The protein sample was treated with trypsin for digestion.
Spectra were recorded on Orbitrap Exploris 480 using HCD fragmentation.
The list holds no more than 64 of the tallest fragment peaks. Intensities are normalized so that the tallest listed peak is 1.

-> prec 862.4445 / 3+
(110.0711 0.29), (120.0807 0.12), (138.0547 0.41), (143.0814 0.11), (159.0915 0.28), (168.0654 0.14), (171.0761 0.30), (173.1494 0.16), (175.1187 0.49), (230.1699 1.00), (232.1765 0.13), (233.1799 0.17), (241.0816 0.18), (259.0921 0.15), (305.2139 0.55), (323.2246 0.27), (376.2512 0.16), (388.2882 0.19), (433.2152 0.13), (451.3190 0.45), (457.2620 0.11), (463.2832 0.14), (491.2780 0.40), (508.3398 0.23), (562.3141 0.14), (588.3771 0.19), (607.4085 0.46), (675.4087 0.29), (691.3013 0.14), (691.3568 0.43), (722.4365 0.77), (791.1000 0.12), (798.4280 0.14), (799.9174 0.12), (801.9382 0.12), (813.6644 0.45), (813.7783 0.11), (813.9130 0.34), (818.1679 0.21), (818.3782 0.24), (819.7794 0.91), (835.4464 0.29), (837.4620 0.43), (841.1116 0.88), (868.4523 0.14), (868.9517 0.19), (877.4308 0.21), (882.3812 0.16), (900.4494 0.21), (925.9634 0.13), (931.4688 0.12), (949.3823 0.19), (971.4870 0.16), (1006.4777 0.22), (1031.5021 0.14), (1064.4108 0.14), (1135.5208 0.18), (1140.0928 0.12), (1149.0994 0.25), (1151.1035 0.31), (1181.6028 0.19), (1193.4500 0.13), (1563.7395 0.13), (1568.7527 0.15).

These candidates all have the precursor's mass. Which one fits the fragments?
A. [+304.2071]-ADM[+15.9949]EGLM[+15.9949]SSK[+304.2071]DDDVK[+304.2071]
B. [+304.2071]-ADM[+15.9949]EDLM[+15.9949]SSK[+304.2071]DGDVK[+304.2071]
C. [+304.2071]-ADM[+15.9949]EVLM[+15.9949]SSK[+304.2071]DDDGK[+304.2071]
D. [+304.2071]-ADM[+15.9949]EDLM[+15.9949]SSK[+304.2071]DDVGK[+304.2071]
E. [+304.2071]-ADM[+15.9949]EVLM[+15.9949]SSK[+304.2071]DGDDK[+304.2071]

The answer is D. Looking at matched b and y ions, we get 3 for A, 6 for B, 4 for C, 8 for D and 3 for E.

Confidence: 99%
Peaks accounted for:
mz,ion
451.3190,y1
508.3398,y2
607.4085,y3
722.4365,y4
837.4620,y5
376.2512,b1
491.2780,b2
882.3812,b5
818.3782,b5-CH4SO
931.4688,b6-CH4SO
463.2832,a2
841.1116,precursor-CH4SO^3+
305.2139,cleaved tag